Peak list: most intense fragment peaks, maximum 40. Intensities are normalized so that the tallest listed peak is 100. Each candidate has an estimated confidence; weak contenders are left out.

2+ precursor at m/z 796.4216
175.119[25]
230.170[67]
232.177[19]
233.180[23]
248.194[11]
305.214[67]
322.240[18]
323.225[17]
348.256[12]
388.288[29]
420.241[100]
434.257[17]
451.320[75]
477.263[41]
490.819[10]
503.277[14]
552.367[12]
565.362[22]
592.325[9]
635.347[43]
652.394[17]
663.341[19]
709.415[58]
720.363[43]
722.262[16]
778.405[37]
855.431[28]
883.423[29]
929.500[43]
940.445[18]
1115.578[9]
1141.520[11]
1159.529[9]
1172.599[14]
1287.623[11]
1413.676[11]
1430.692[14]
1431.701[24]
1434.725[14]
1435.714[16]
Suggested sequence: (tmtpro)-DGWGYGSNK(tmtpro)
Confidence: very strong
Alternative assignments: none close
PTMs: a TMTpro tag on the N-terminus and a TMTpro tag on K9
Calculated monoisotopic mass: 1590.8288 Da
Precursor mass error: -0.1 ppm
Matched intensity: 59%
Bonds covered: 8 of 8
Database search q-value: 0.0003
Protein match: Scaffold attachment factor B1 (Safb, O88453)
Residues: 820-828
Protein's organism: Rattus norvegicus
Observed mass: 1590.829 Da
Order taken from the database: none
What each peak is: 305.214 is tag ion, 420.241 is b1, 451.320 is y1, 477.263 is b2, 565.362 is y2, 635.347 is a3, 652.394 is y3, 663.341 is b3, 709.415 is y4, 720.363 is b4, 855.431 is a5, 883.423 is b5, 929.500 is y6, 940.445 is b6, 1115.578 is y7, 1141.520 is b8, 1172.599 is y8

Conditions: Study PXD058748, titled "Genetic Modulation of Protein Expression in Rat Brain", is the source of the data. This one is from Rattus norvegicus. Experimental condition: material: whole brain. Proteolysis: trypsin. How were the spectra acquired? On Orbitrap Fusion, using HCD.